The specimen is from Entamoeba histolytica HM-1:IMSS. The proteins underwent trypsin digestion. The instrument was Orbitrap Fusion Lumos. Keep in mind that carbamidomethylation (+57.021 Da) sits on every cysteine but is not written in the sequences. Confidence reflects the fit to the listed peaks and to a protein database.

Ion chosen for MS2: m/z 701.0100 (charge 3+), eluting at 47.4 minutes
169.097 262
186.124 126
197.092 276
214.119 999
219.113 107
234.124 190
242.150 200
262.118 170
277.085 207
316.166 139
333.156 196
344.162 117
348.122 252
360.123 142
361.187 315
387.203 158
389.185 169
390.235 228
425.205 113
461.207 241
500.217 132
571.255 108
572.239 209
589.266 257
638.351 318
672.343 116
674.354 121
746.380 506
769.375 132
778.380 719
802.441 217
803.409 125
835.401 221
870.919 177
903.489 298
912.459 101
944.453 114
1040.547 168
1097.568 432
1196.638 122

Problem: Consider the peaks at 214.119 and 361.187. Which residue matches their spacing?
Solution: gap=147.068; residue=phenylalanine (F); residue mass=147.068

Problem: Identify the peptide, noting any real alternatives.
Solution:
- VNFANPDM(+15.99)VGHTGNIQSGVK 0.99

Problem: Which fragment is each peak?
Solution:
ion	m/z
y4	390.235
y8	802.441
y9	903.489
y10	1040.547
y11	1097.568
y12	1196.638
y13++	672.343
y15++	778.380
y16++	835.401
y17++	870.919
y18++	944.453
b2	214.119
b3	361.187
y15-CH4SO++	746.380
y15-H2O++	769.375
y18-CH4SO++	912.459
b2-NH3	197.092
b3-NH3	344.162
a2	186.124
int(FA)	219.113
int(NF-CO)	234.124
int(IQ)	242.150
int(NF)	262.118
int(NFA)	333.156
int(PDM(+15.99))	360.123